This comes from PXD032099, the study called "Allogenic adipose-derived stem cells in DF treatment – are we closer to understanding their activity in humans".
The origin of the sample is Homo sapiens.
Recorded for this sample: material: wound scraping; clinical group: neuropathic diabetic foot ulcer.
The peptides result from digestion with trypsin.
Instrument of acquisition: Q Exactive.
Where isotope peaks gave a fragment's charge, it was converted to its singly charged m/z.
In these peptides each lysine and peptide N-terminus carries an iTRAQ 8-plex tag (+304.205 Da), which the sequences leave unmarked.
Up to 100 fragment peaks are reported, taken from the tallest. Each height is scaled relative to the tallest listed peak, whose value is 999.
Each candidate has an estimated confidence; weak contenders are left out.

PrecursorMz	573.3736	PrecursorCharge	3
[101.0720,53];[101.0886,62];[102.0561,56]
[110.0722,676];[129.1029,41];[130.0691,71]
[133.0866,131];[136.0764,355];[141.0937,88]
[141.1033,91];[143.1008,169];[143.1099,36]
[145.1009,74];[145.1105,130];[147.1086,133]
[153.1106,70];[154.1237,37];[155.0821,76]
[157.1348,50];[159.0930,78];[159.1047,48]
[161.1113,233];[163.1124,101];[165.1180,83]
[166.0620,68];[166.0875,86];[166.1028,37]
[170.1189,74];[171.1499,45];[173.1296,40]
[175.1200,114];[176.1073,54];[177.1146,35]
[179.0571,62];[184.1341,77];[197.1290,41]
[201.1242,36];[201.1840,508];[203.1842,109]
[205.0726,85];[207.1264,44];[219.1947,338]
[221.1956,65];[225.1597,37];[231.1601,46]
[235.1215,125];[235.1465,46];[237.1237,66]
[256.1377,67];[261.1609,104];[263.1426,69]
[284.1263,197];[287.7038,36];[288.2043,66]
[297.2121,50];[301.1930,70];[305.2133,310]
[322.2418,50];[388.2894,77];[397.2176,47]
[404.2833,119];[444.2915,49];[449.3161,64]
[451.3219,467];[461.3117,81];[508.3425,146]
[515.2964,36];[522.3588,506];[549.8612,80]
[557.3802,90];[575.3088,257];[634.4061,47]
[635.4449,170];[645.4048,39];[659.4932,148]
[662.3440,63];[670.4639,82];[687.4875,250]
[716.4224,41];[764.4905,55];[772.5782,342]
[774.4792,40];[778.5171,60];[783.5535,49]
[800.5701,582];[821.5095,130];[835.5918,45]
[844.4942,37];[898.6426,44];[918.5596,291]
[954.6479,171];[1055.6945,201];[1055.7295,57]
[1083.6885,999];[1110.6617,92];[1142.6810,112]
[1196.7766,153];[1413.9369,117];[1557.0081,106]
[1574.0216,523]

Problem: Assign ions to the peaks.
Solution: 451.3219: y1, 522.3588: y2, 635.4449: y3, 764.4905: y4, 821.5095: y5, 918.5596: y6, 461.3117: b1, 231.1601: b1++, 287.7038: b2++, 687.4875: b3, 800.5701: b4, 449.3161: b5++, 954.6479: b6, 1083.6885: b7, 1196.7766: b8, 634.4061: b9++, 557.3802: b2-NH3, 670.4639: b3-NH3, 783.5535: b4-NH3, 659.4932: a3, 772.5782: a4, 1055.6945: a7, 284.1263: int PGE, 397.2176: int LPGE, 102.0561: E immonium, 305.2133: tag ion

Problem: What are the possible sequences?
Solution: RLLLPGELAK (99%)

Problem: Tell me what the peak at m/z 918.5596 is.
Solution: mz=918.5596; ion=y6; description=the last 6 residues (PGELAK), charge 1+